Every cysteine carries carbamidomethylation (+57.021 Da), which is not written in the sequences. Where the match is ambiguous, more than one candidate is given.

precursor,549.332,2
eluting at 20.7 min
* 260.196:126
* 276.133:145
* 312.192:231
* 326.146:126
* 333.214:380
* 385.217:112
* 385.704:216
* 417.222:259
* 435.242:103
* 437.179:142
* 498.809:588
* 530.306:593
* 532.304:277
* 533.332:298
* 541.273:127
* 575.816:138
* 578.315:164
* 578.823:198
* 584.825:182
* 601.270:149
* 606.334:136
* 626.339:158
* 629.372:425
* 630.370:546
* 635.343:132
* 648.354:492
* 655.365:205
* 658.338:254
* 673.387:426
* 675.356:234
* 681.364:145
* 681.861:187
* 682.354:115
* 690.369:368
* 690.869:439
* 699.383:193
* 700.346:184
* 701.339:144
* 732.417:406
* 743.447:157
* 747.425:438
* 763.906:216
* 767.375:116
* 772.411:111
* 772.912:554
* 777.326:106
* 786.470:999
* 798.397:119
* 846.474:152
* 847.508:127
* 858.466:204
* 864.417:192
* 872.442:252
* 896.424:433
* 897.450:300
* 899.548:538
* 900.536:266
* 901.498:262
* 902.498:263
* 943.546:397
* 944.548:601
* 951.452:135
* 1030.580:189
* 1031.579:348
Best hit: TPIIEQGVLK - high, 99%
Theoretical neutral mass: 1096.6492 Da
Bonds covered: 5 of 9
Precursor neutral mass: 1096.649 Da
Interpreted peaks:
* 260.196:126 (y2)
* 276.133:145 (unassigned)
* 312.192:231 (b3)
* 326.146:126 (unassigned)
* 333.214:380 (unassigned)
* 385.217:112 (unassigned)
* 385.704:216 (unassigned)
* 417.222:259 (unassigned)
* 435.242:103 (unassigned)
* 437.179:142 (unassigned)
* 498.809:588 (y9^2+)
* 530.306:593 (unassigned)
* 532.304:277 (unassigned)
* 533.332:298 (unassigned)
* 541.273:127 (unassigned)
* 575.816:138 (unassigned)
* 578.315:164 (unassigned)
* 578.823:198 (unassigned)
* 584.825:182 (unassigned)
* 601.270:149 (unassigned)
* 606.334:136 (unassigned)
* 626.339:158 (unassigned)
* 629.372:425 (unassigned)
* 630.370:546 (unassigned)
* 635.343:132 (unassigned)
* 648.354:492 (unassigned)
* 655.365:205 (unassigned)
* 658.338:254 (unassigned)
* 673.387:426 (y6)
* 675.356:234 (unassigned)
* 681.364:145 (unassigned)
* 681.861:187 (unassigned)
* 682.354:115 (unassigned)
* 690.369:368 (unassigned)
* 690.869:439 (unassigned)
* 699.383:193 (unassigned)
* 700.346:184 (unassigned)
* 701.339:144 (unassigned)
* 732.417:406 (unassigned)
* 743.447:157 (unassigned)
* 747.425:438 (unassigned)
* 763.906:216 (unassigned)
* 767.375:116 (unassigned)
* 772.411:111 (unassigned)
* 772.912:554 (unassigned)
* 777.326:106 (unassigned)
* 786.470:999 (y7)
* 798.397:119 (unassigned)
* 846.474:152 (unassigned)
* 847.508:127 (unassigned)
* 858.466:204 (unassigned)
* 864.417:192 (unassigned)
* 872.442:252 (unassigned)
* 896.424:433 (unassigned)
* 897.450:300 (unassigned)
* 899.548:538 (y8)
* 900.536:266 (unassigned)
* 901.498:262 (unassigned)
* 902.498:263 (unassigned)
* 943.546:397 (unassigned)
* 944.548:601 (unassigned)
* 951.452:135 (unassigned)
* 1030.580:189 (unassigned)
* 1031.579:348 (unassigned)

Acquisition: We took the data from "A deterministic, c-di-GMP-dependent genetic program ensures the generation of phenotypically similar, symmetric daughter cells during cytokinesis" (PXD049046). This one is from Myxococcus xanthus. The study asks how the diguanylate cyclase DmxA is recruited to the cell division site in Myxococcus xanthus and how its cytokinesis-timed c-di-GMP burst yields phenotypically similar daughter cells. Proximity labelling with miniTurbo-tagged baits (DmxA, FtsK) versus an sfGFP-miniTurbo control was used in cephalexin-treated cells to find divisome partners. Sample conditions: material: cells; treatment: biotin 100 µM and cephalexin 35 µg/ml; time: 4 h; medium: 1% CTT liquid medium; extract: streptavidin enrichment of biotinylated proteins, on-bead tryptic digest. Peptides were generated by digestion with trypsin. Recorded with HCD fragmentation (instrument: Orbitrap Exploris 480).